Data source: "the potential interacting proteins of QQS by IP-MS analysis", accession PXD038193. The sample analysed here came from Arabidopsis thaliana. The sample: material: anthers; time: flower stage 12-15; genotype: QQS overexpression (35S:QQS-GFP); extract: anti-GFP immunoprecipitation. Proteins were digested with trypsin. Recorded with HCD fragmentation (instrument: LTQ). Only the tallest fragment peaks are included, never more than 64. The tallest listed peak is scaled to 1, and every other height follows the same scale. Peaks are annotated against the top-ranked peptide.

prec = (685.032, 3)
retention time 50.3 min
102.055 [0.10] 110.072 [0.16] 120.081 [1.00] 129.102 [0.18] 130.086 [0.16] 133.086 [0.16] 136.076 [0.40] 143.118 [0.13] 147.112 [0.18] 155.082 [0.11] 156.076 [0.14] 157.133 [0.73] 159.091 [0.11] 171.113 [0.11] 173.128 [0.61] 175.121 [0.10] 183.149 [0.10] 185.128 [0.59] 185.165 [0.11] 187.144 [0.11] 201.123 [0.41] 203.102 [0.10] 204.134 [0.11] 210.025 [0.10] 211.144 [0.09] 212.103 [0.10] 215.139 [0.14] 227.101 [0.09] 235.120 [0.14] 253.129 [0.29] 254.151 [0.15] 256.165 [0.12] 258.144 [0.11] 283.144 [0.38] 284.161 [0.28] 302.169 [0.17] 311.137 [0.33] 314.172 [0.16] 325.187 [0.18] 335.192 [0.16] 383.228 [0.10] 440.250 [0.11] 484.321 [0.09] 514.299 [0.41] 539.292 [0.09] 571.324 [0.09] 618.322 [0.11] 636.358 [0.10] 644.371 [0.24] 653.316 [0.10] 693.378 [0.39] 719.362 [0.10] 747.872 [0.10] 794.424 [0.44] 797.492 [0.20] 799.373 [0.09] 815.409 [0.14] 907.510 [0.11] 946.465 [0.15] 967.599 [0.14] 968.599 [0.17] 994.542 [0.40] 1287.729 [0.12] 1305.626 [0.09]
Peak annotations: 102.06 imm(E), 120.08 imm(F), 129.10 y1-H2O+, 130.09 y1-NH3+, 147.11 y1+, 157.13 a2+, 185.13 b2+, 256.17 b3+, 284.16 internal-SIT-H2O, 302.17 internal-SIT, 335.19 y3+, 636.36 y6+, 693.38 y7+, 794.42 y8+, 907.51 y9+, 946.47 b10+, 994.54 y10+
Match: ALATEAGANFISITGSTLTSK (confidence 99%)
Molecular formula: C89H149N23O32
Theoretical neutral mass: 2052.0739 Da
Intensity explained: 40%
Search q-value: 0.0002